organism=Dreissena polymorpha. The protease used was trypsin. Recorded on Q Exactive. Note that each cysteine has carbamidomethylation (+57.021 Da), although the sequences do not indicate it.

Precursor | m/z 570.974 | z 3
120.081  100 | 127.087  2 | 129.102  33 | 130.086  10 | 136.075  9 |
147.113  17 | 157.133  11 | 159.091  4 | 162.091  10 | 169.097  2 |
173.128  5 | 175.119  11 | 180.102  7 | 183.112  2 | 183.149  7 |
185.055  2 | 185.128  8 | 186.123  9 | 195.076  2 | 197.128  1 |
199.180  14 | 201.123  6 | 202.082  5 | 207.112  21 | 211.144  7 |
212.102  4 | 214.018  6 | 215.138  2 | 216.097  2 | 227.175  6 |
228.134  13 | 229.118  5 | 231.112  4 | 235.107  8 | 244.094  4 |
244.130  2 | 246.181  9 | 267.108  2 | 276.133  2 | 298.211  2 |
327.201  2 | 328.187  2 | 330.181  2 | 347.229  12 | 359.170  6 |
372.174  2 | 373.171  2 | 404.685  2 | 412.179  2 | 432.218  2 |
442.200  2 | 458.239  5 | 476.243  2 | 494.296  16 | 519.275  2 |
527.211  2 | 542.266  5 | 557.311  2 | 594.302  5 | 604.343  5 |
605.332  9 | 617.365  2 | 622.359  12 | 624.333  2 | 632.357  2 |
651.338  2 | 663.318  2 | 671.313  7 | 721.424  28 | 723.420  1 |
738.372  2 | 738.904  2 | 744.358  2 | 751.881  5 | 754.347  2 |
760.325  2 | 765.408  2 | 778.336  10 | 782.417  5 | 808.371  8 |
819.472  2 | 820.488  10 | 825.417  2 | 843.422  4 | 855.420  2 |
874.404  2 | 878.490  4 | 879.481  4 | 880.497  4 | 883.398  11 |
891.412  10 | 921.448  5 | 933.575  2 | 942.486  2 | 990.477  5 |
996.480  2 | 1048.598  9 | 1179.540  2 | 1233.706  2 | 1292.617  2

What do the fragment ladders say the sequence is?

Precursor neutral mass is 1709.900 Da (m/z 570.974, charge state 3+).

Beginning at water plus a proton (19.018), read the y ions from the C-terminus:
y1 147.113: +128.095 = K
y2 246.181: +99.068 = V
y3 347.229: +101.048 = T
y4 494.296: +147.067 = F
y5 622.359: +128.063 = Q
y6 721.424: +99.065 = V
y7 820.488: +99.064 = V
y8 933.575: +113.087 = L/I
y9 1048.598: +115.023 = D
y11 1233.706: +185.108 = a gap (could be G + K, in either order)
The last y ion falls 477.20 short of MH+, which corresponds to an unresolved gap

b ladder from the N-terminus, baseline proton = 1.007:
b2 235.107: +234.100 = a gap (could be A + Y, or F + S, or H + P, in either order)
b? 663.318: +428.211 = an unresolved gap
b? 778.336: +115.018 = D
b? 891.412: +113.076 = L/I
b? 990.477: +99.065 = V

Between the cleavages of b 235.107 and y 1233.706, by the precursor mass: 243.10 = a gap (could be D + Q, or E + N, or G + W, in either order)

Together the steps give [234.100][243.10][185.108]DLVVQFTVK, with each open stretch written as its mass. L is written for L/I.

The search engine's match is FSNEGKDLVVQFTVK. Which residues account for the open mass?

FS weighs 234.100, for the gap of 234.100.
NE weighs 243.086, for the gap of 243.10.
GK weighs 185.116, for the gap of 185.108.
The peptide's calculated mass is 1709.899 Da.

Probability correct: 99%
Matched peaks: 120.081 = Imm-F | 129.102 = y1-18 | 721.424 = y6 | 207.112 = a2 | 147.113 = y1 | 494.296 = y4 | 228.134 = internal VQ | 622.359 = y5 | 347.229 = y3 | 820.488 = y7 | 891.412 = b8 | 778.336 = b7 | 130.086 = y1-17 | 605.332 = y5-17 | 1048.598 = y9 | 246.181 = y2 | 186.123 = internal GK | 235.107 = b2 | 201.123 = internal TV | 782.417 = y14(2+) | 990.477 = b9 | 604.343 = y5-18 | 173.128 = internal TV-28 | 229.118 = internal DL | 202.082 = internal SN | 244.094 = internal NE | 1233.706 = y11 | 328.187 = internal DLV | 276.133 = internal QF | 933.575 = y8 | 760.325 = b7-18 | 216.097 = internal NE-28 | 738.904 = y13(2+) | 183.112 = internal TV-18 | 663.318 = b6 | 244.130 = internal KD | 327.201 = internal VVQ | 874.404 = b8-17 | 617.365 = y11(2+)